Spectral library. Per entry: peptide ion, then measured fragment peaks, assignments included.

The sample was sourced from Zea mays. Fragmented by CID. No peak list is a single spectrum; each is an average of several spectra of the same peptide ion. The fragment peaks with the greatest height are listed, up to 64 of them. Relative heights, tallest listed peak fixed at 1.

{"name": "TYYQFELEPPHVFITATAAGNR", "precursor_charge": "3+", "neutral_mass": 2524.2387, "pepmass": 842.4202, "peakList": [[237.119, 0.138, "a2"], [265.113, 0.147, "b2"], [428.175, 0.155, "b3"], [556.231, 0.238, "b4"], [589.297, 0.097, "y6"], [660.328, 0.106, "y7"], [703.300, 0.165, "b5"], [726.380, 1.000, "y14^2+"], [754.375, 0.213, "y20^3+"], [761.378, 0.158, "y8"], [790.902, 0.247, "y15^2+"], [832.344, 0.120, "b6"], [836.736, 0.121, "parent-17^3+"], [847.442, 0.195, "y16^2+"], [911.962, 0.285, "y17^2+"], [912.464, 0.353, "y17^2+ isotope"], [927.410, 0.060, "b7-18"], [936.432, 0.066], [945.425, 0.130, "b7"], [985.497, 0.447, "y18^2+"], [1021.529, 0.104, "y10"], [1049.524, 0.193, "y19^2+"], [1074.464, 0.212, "b8"], [1131.059, 0.223, "y20^2+"]]}
Reliability: 99%

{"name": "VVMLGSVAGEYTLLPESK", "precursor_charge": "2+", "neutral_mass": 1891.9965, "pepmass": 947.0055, "peakList": [[330.178, 0.214, "b3"], [443.261, 0.140, "b4"], [460.233, 1.000, "y4"], [500.281, 0.121, "b5"], [569.301, 0.179, "b6-18"], [573.316, 0.282, "y5"], [587.314, 0.169, "b6"], [658.351, 0.107], [668.370, 0.288, "b7-18"], [686.385, 0.224, "b7"], [739.404, 0.123, "b8-18"], [757.417, 0.210, "b8"], [782.406, 0.097, "y15^2+"], [787.443, 0.151, "y7"], [847.925, 0.120, "y16^2+"], [848.426, 0.144, "y16^2+ isotope"], [938.488, 0.085, "parent-17^2+"], [943.479, 0.094, "b10"], [948.975, 0.375], [950.503, 0.161, "y8"], [1079.550, 0.086, "y9"], [1136.568, 0.308, "y10"], [1207.603, 0.349, "b12"], [1306.671, 0.079, "y12"], [1393.710, 0.082, "y13"], [1450.727, 0.109, "y14"]]}
Reliability: 99%